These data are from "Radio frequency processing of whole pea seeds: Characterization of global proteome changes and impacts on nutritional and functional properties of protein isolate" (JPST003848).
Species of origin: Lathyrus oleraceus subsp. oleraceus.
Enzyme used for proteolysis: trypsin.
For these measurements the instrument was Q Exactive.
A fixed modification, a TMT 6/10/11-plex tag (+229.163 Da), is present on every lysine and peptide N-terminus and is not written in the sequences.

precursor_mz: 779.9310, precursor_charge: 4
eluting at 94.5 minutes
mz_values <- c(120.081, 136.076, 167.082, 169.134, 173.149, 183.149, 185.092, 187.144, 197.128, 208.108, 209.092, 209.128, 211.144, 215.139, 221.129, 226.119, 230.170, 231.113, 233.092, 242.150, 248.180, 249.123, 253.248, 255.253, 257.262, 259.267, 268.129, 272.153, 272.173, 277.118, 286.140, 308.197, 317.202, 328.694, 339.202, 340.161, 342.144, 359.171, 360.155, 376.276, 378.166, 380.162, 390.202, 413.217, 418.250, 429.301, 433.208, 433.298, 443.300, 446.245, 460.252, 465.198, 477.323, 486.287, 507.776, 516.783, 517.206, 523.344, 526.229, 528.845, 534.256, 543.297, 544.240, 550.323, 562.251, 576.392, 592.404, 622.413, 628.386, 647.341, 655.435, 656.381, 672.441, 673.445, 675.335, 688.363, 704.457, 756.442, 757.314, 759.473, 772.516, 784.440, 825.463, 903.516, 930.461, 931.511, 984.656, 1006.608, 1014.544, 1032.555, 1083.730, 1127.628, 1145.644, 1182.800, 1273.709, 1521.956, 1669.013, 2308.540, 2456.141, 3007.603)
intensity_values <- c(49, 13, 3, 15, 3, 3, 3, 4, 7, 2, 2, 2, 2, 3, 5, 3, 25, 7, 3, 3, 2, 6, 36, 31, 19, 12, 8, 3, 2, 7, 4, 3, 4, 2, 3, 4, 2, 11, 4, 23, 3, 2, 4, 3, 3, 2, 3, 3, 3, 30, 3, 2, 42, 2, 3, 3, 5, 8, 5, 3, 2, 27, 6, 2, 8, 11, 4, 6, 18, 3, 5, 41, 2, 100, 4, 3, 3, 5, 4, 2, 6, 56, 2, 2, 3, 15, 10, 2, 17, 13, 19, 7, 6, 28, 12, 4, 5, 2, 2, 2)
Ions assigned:
376.276 → y1
477.323 → y2
576.392 → y3
673.445 → y4
772.516 → y5
1006.608 → y7
317.202 → b1
446.245 → b2
543.297 → b3
656.381 → b4
784.440 → b5
931.511 → b6
1032.555 → b7
1145.644 → b8
1273.709 → b9
655.435 → y4-H2O
1014.544 → b7-H2O
1127.628 → b8-H2O
418.250 → a2
628.386 → a4
756.442 → a5
903.516 → a6
167.082 → int(PS-H2O)
169.134 → int(VP-CO)
183.149 → int(PI-CO)
185.092 → int(PS)
187.144 → int(TI-CO)
197.128 → int(VP)
211.144 → int(PI)
215.139 → int(TI)
221.129 → int(FT-CO)
226.119 → int(QP)
231.113 → int(FT-H2O)
242.150 → int(IQ)
249.123 → int(FT)
268.129 → int(PST-H2O)
277.118 → int(FE)
286.140 → int(PST)
339.202 → int(PIQ)
360.155 → int(TFE-H2O)
378.166 → int(TFE)
390.202 → int(FEL)
433.208 → int(PSTF)
465.198 → int(STFE)
562.251 → int(PSTFE)
675.335 → int(PSTFEL)
120.081 → immonium F
136.076 → immonium Y
230.170 → cleaved tag
Leading candidate: SEPIQFTIQPSTFELYSFVPVTK
Posterior probability: 99%
Other candidates: nothing close
Modified residues: only the fixed ones; Calculated monoisotopic mass: 3115.6887 Da; Mass error: +2.0 ppm; Matched intensity: 68%; Cleavages seen: 15 of 22; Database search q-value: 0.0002; Order taken from the database: P10-Y16, S17-F18